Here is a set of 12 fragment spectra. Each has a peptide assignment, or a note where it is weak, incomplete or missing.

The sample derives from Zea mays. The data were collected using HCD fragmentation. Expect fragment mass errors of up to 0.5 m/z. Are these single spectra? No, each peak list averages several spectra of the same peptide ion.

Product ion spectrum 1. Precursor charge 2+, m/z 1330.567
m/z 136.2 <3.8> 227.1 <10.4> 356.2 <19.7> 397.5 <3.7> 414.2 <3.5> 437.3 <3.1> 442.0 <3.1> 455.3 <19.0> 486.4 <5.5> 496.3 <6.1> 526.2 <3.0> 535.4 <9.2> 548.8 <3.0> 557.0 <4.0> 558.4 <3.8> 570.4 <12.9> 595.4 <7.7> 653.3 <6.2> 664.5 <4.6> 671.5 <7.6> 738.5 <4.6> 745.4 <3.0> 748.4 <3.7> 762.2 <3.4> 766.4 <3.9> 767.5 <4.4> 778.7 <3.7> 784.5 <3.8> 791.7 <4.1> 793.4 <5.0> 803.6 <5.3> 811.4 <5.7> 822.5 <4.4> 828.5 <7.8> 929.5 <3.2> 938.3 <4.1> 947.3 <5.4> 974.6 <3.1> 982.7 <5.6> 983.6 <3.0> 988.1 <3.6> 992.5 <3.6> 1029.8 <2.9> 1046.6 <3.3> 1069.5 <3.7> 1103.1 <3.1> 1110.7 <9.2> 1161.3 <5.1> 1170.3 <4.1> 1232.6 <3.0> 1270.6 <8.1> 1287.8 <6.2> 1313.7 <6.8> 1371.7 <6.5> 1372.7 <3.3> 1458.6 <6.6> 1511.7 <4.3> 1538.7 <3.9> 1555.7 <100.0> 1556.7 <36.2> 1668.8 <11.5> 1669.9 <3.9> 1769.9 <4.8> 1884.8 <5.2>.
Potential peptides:
* YSAPEEVDTLPSTC(+57.02)GAC(+57.02)GTEC(+57.02)VTR, probability 99%
Modifications: carbamidomethylation on C14, carbamidomethylation on C17 and carbamidomethylation on C21
Explained peaks: 535.4 y4 | 664.5 y5 | 822.5 y7 | 1110.7 y10 | 1270.6 y11 | 1371.7 y12 | 1458.6 y13 | 1555.7 y14 | 1668.8 y15 | 1769.9 y16 | 1884.8 y17 | 1170.3 y21²⁺ | 992.5 b9 | 1538.7 y14-NH3 | 974.6 b9-H2O | 1556.7 y14 isotope | 1669.9 y15 isotope

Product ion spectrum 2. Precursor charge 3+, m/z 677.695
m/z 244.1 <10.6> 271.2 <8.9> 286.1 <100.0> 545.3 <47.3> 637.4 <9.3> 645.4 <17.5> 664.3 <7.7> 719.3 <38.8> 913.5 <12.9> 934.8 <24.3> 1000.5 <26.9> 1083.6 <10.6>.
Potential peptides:
* VWVGQNSLM(+15.99)STPAVSAVIR, probability 55%
Explained peaks: 545.3 y5 | 913.5 y9 | 1000.5 y10 | 286.1 b2 | 271.2 y2-NH3

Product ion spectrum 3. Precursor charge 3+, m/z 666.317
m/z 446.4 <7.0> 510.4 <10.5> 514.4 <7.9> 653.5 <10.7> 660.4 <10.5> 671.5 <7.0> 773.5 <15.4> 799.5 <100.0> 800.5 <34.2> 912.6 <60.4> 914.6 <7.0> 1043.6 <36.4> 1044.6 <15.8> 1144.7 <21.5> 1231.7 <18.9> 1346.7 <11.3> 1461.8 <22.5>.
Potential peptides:
* YMGAIDDSTMIVTTVHDK, probability 90%
Modifications: none
Explained peaks: 799.5 y7 | 912.6 y8 | 1043.6 y9 | 1144.7 y10 | 1231.7 y11 | 1346.7 y12 | 1461.8 y13 | 660.4 precursor-H2O³⁺ | 800.5 y7 isotope | 1044.6 y9 isotope

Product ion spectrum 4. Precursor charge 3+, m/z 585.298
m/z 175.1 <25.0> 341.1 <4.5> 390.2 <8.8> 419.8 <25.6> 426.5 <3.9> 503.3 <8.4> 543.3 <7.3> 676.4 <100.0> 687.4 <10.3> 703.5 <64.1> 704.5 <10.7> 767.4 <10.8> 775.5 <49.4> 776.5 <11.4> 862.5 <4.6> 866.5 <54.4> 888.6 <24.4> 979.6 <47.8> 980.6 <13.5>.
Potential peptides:
* VTDHHIYLVVNAGC(+57.02)R, probability 90%
Modifications: carbamidomethylation on C14
Explained peaks: 175.1 y1 | 676.4 y6 | 775.5 y7 | 888.6 y8 | 703.5 b6 | 866.5 b7 | 979.6 b8 | 704.5 b6 isotope | 776.5 y7 isotope | 980.6 b8 isotope

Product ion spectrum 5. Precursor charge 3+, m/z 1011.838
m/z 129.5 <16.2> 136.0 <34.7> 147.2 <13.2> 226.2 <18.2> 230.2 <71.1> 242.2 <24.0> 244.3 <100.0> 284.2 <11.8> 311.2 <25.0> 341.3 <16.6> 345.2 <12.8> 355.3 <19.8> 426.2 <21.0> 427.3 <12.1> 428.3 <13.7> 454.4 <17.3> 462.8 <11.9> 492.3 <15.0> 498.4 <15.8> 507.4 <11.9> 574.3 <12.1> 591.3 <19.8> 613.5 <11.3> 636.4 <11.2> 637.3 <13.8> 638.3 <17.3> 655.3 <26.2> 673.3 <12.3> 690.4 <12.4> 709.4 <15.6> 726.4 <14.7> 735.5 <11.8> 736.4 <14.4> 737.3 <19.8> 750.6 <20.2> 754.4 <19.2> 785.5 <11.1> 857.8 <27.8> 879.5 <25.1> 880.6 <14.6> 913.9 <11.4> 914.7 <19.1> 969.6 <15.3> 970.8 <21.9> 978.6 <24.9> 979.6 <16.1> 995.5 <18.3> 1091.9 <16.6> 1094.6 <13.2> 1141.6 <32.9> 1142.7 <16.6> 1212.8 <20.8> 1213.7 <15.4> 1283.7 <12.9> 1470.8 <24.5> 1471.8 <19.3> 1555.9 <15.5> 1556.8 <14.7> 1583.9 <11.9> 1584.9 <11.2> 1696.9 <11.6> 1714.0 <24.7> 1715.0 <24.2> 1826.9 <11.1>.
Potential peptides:
* YM(+15.99)DNDVVAAVILGTGTNAAYVEHANAIPK, probability 99%
Modifications: oxidation on M2
Explained peaks: 147.2 y1 | 244.3 y2 | 428.3 y4 | 613.5 y6 | 750.6 y7 | 879.5 y8 | 978.6 y9 | 1141.6 y10 | 1212.8 y11 | 1283.7 y12 | 1555.9 y15 | 1714.0 y17 | 857.8 y17²⁺ | 1826.9 y18 | 913.9 y18²⁺ | 970.8 y19²⁺ | 311.2 b2 | 426.2 b3 | 655.3 b5 | 754.4 b6 | 462.8 b8²⁺ | 995.5 b9 | 498.4 b9²⁺ | 1094.6 b10 | 226.2 y2-H2O | 1696.9 y17-NH3 | 637.3 b5-H2O | 638.3 b5-NH3 | 736.4 b6-H2O | 737.3 b6-NH3 | 136.0 imm(Y) | 880.6 y8 isotope | 979.6 y9 isotope | 1213.7 y11 isotope | 1556.8 y15 isotope | 1715.0 y17 isotope

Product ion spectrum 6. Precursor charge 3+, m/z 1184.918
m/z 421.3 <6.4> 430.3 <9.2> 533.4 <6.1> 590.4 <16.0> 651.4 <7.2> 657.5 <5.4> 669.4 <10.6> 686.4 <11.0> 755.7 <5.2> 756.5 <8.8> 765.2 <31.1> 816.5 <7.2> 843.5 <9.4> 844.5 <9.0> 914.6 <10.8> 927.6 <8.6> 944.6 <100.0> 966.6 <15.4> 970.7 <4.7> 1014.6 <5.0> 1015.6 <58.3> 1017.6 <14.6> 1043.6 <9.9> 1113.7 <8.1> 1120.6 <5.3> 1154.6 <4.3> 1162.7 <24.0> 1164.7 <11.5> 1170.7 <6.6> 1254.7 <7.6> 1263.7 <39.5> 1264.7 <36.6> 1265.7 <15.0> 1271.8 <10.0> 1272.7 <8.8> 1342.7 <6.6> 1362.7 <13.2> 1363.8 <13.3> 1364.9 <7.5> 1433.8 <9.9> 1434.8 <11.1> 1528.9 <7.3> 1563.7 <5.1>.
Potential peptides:
* VTVEPPTLEFSAAQQTQEYAVTFAPEQGSVAEK, probability 90%
Modifications: none
Explained peaks: 533.4 y5 | 590.4 y6 | 944.6 y9 | 1015.6 y10 | 1162.7 y11 | 1263.7 y12 | 1362.7 y13 | 1433.8 y14 | 927.6 y17²⁺ | 966.6 b9 | 1113.7 b10 | 1271.8 b12 | 1342.7 b13 | 914.6 b17²⁺ | 1264.7 y12 isotope | 1272.7 b12 isotope | 1363.8 y13 isotope | 1434.8 y14 isotope

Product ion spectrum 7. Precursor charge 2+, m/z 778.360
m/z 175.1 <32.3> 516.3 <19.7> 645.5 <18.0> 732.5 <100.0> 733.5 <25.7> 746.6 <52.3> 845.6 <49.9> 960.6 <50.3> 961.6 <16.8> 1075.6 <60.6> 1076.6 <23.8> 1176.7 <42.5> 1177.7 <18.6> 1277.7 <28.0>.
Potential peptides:
* YDTTDDISEEVLR, probability 99%
Modifications: none
Explained peaks: 175.1 y1 | 516.3 y4 | 645.5 y5 | 732.5 y6 | 845.6 y7 | 960.6 y8 | 1075.6 y9 | 1176.7 y10 | 1277.7 y11 | 733.5 y6 isotope | 961.6 y8 isotope | 1076.6 y9 isotope | 1177.7 y10 isotope

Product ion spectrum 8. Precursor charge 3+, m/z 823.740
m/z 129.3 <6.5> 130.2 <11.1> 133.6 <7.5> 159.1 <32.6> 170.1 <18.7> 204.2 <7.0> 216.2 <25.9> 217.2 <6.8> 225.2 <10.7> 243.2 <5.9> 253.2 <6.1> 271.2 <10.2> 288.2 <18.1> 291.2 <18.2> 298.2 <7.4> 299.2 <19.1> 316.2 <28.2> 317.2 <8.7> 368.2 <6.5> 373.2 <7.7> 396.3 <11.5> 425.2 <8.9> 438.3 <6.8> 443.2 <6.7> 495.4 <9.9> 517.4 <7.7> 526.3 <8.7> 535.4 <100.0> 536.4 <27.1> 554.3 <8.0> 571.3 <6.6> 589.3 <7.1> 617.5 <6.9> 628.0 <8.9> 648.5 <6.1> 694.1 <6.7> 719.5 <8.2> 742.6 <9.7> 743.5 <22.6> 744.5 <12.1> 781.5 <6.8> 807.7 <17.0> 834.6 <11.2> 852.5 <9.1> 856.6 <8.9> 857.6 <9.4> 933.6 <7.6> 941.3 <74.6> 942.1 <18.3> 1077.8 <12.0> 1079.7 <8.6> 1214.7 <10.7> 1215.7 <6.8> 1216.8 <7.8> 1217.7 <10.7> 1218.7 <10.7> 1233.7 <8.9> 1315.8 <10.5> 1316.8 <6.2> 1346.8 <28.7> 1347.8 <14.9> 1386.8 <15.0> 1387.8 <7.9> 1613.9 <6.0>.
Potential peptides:
* WEGSEPGLGAVATGSHVDAIPFSGK, probability 99%
Modifications: none
Explained peaks: 204.2 y2 | 291.2 y3 | 438.3 y4 | 535.4 y5 | 648.5 y6 | 719.5 y7 | 834.6 y8 | 933.6 y9 | 1214.7 y12 | 1315.8 y13 | 1386.8 y14 | 743.5 y15²⁺ | 1613.9 y17 | 807.7 y17²⁺ | 941.3 y20²⁺ | 1077.8 y23²⁺ | 316.2 b2 | 373.2 b3 | 589.3 b5 | 856.6 b8 | 129.3 y1-H2O | 130.2 y1-NH3 | 517.4 y5-H2O | 298.2 b2-H2O | 443.2 b4-NH3 | 571.3 b5-H2O | 288.2 a2 | 159.1 imm(W) | 536.4 y5 isotope | 1215.7 y12 isotope | 1316.8 y13 isotope | 1387.8 y14 isotope

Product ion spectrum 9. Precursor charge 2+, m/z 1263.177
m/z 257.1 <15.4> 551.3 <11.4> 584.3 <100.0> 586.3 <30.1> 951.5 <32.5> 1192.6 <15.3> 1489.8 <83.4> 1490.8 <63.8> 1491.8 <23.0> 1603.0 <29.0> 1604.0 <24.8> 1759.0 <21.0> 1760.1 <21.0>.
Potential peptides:
* YSVC(+57.02)SAVGVLPLSLQYGFPIVQK, probability 90%
Modifications: carbamidomethylation on C4
Protein: Glucose-6-phosphate isomerase, cytosolic (PHI1, P49105)
Explained peaks: 584.3 y5 | 951.5 y8 | 1192.6 y10 | 1489.8 y13 | 1603.0 y14 | 1759.0 y16 | 257.1 y2-H2O | 1490.8 y13 isotope | 1604.0 y14 isotope | 1760.1 y16 isotope

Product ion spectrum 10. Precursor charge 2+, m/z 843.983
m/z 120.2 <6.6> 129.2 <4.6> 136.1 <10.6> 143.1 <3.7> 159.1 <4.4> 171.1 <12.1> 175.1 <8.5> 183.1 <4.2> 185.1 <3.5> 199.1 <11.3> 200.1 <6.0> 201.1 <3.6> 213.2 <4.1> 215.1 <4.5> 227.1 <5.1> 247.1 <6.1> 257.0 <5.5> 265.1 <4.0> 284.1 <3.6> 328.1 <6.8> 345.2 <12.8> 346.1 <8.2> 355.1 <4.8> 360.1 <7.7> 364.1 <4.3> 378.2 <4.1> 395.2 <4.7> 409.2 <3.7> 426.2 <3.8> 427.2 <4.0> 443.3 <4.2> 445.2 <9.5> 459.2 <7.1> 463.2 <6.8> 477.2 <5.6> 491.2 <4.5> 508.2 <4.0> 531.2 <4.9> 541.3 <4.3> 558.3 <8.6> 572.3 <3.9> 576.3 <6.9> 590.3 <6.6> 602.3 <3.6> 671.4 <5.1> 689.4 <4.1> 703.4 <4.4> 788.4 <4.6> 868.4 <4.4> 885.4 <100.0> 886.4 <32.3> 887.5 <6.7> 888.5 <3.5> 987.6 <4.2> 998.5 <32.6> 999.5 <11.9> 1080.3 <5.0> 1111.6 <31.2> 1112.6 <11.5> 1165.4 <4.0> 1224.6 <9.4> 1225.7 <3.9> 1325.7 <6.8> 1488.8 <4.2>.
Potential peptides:
* VVYTLLLPWAADVAR, probability 99%
Modifications: none
Explained peaks: 175.1 y1 | 345.2 y3 | 531.2 y5 | 602.3 y6 | 788.4 y7 | 885.4 y8 | 998.5 y9 | 1111.6 y10 | 1224.6 y11 | 1325.7 y12 | 1488.8 y13 | 199.1 b2 | 463.2 b4 | 576.3 b5 | 689.4 b6 | 328.1 y3-NH3 | 868.4 y8-NH3 | 445.2 b4-H2O | 558.3 b5-H2O | 671.4 b6-H2O | 171.1 a2 | 136.1 imm(Y) | 159.1 imm(W) | 886.4 y8 isotope | 999.5 y9 isotope | 1112.6 y10 isotope | 1225.7 y11 isotope

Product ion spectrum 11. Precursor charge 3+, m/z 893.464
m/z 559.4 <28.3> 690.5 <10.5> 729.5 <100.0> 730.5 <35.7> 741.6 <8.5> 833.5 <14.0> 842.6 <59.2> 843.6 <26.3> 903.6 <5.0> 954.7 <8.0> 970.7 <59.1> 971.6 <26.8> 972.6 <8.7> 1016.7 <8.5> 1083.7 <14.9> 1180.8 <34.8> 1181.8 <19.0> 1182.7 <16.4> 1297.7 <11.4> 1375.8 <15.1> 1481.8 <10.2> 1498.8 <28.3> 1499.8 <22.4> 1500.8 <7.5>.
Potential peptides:
* VSPAIDHLDAYDSNPLQLGLAVVDR, probability 90%
Modifications: none
Explained peaks: 559.4 y5 | 729.5 y7 | 842.6 y8 | 970.7 y9 | 1083.7 y10 | 1180.8 y11 | 833.5 b8 | 1297.7 b12 | 1498.8 b14 | 1481.8 b14-NH3 | 730.5 y7 isotope | 843.6 y8 isotope | 971.6 y9 isotope | 1181.8 y11 isotope | 1499.8 b14 isotope

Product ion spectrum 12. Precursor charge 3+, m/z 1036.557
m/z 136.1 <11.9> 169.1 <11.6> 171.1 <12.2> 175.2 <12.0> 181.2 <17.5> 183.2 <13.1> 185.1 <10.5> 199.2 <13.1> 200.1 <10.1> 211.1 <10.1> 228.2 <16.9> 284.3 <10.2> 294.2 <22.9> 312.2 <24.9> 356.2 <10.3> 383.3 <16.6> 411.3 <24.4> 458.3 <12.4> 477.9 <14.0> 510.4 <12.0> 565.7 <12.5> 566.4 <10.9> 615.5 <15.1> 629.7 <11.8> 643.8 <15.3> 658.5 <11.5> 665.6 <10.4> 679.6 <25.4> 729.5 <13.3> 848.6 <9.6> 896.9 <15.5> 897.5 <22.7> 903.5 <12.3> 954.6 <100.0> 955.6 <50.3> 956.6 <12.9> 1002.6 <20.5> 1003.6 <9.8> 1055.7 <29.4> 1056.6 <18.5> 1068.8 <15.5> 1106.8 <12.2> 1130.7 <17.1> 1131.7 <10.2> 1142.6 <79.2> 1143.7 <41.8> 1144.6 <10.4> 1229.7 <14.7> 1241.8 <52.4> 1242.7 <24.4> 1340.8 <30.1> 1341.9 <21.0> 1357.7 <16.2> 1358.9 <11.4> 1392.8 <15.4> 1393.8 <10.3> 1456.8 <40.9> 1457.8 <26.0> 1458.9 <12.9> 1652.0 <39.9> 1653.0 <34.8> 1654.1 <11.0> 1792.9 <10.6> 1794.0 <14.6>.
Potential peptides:
* YGHN(+0.98)GLM(+15.99)LVQVGAVPTIVVSTPQAAEAVLR, probability 98%
Modifications: deamidation on N4 and oxidation on M7
Protein: 3-hydroxyindolin-2-one monooxygenase (CYP71C1, Q43250)
Explained peaks: 175.2 y1 | 458.3 y4 | 294.2 y5²⁺ | 658.5 y6 | 729.5 y7 | 954.6 y9 | 477.9 y9²⁺ | 1055.7 y10 | 1142.6 y11 | 1241.8 y12 | 1340.8 y13 | 1652.0 y16 | 903.5 b8 | 1002.6 b9 | 1130.7 b10 | 1229.7 b11 | 615.5 b11²⁺ | 1357.7 b13 | 679.6 b13²⁺ | 1456.8 b14 | 1068.8 b21-H2O²⁺ | 136.1 imm(Y) | 955.6 y9 isotope | 1003.6 b9 isotope | 1056.6 y10 isotope | 1131.7 b10 isotope | 1143.7 y11 isotope | 1242.7 y12 isotope | 1341.9 y13 isotope | 1358.9 b13 isotope | 1457.8 b14 isotope | 1653.0 y16 isotope